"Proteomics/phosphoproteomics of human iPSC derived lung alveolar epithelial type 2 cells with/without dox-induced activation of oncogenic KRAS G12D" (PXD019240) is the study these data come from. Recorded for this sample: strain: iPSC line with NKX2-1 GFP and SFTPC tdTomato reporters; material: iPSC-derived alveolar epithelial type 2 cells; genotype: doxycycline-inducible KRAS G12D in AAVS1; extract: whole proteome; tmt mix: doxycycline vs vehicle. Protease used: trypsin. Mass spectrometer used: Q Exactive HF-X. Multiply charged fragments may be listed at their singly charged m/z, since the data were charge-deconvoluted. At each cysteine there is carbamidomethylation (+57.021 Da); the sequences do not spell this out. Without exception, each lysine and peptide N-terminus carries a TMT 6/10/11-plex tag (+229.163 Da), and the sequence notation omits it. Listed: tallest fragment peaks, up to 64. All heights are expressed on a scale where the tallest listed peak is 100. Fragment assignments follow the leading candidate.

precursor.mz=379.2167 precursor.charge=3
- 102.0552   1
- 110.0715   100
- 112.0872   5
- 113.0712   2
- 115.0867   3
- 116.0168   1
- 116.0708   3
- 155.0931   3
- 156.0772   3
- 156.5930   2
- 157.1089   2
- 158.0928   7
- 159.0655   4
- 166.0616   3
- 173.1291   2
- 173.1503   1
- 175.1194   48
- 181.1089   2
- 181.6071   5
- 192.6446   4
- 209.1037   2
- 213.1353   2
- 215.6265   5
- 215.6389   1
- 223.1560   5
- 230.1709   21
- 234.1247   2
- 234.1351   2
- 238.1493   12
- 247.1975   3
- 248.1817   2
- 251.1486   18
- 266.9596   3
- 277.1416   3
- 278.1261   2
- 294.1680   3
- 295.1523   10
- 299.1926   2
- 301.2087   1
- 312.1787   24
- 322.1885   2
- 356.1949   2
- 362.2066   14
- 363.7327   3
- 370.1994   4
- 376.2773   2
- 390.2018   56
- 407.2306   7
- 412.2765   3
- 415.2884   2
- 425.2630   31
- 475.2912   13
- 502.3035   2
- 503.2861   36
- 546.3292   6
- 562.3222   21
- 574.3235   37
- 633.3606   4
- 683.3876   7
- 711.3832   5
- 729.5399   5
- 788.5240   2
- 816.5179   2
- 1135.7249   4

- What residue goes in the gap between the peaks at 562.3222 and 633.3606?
  The match is alanine (A): gap 71.0384, residue mass 71.0371.

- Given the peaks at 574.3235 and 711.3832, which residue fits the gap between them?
  That is a gap of 137.0597, so it matches histidine (H) (residue mass 137.0589).

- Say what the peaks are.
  [(175.1194, "y1+ +R"), (312.1787, "y2+ +H"), (156.5930, "y2++"), (425.2630, "y3+ +L"), (213.1353, "y3++"), (562.3222, "y4+ +H"), (633.3606, "y5+ +A"), (390.2018, "b1+ +C"), (503.2861, "b2+ +I"), (574.3235, "b3+ +A"), (711.3832, "b4+ +H"), (356.1949, "b4++"), (157.1089, "y1-H2O+"), (158.0928, "y1-NH3+"), (294.1680, "y2-H2O+"), (295.1523, "y2-NH3+"), (362.2066, "a1+"), (475.2912, "a2+"), (546.3292, "a3+"), (683.3876, "a4+"), (181.1089, "internal AH-CO"), (209.1037, "internal AH"), (223.1560, "internal HL-CO"), (251.1486, "internal HL"), (322.1885, "internal IAH"), (110.0715, "immonium H"), (112.0872, "immonium R-NH3"), (230.1709, "whole tag")]

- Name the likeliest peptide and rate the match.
  CIAHLHR - 98%

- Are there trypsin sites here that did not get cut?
  No missed sites.

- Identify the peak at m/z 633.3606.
  It is y5+ at m/z 633.3606: the last 5 residues (AHLHR), charge 1+.

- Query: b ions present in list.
  b1, b2, b3 and b4.

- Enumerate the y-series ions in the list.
  y1, y2, y3, y4 and y5.